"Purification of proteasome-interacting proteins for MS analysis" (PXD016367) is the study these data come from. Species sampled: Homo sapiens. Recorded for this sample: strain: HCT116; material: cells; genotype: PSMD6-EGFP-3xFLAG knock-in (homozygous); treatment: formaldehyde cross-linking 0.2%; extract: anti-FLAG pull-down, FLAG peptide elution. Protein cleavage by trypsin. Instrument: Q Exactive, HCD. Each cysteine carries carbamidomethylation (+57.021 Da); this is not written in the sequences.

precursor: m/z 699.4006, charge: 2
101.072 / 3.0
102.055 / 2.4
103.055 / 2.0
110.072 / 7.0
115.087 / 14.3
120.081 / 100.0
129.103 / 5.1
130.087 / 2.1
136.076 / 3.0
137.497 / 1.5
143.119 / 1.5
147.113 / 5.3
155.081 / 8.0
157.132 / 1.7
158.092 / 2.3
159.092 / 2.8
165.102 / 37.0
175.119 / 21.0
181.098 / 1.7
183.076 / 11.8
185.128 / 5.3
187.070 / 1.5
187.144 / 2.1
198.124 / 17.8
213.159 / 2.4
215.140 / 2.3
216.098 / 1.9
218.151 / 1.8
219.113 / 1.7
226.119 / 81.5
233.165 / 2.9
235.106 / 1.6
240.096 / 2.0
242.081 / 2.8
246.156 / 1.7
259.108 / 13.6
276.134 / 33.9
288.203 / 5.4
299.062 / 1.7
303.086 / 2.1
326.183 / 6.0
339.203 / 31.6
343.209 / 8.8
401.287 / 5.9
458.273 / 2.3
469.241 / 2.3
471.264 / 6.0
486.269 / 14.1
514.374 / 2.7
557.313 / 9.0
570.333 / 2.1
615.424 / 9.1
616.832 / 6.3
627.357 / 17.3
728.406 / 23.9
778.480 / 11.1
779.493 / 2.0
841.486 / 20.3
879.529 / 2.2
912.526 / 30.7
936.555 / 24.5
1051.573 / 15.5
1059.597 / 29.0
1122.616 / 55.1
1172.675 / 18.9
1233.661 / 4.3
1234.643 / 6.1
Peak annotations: 175.119 -> y1 +R | 246.156 -> y2 +A | 343.209 -> y3 +P | 471.264 -> y4 +Q | 570.333 -> y5 +V | 627.357 -> y6 +G | 728.406 -> y7 +T | 841.486 -> y8 +L | 912.526 -> y9 +A | 1059.597 -> y10 +F | 1172.675 -> y11 +L | 226.119 -> b2 +(+26)-AQ | 339.203 -> b3 +L | 486.269 -> b4 +F | 557.313 -> b5 +A | 158.092 -> y1-NH3 | 326.183 -> y3-NH3 | 469.241 -> b4-NH3 | 198.124 -> a2 | 458.273 -> a4 | 157.132 -> int(AL-CO) | 185.128 -> int(AL) | 187.144 -> int(LT-CO) | 215.140 -> int(LT) | 219.113 -> int(FA) | 101.072 -> imm Q | 120.081 -> imm F
Proposed peptides:
1. (+26)-AQLFALTGVQPAR (prob. 0.85)
Share of listed intensity explained: 59% | Bonds covered: 11 of 12 | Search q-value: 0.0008 | Taxon: Homo sapiens | Precursor neutral mass: 1396.787 Da | Order taken from the database: A1-Q2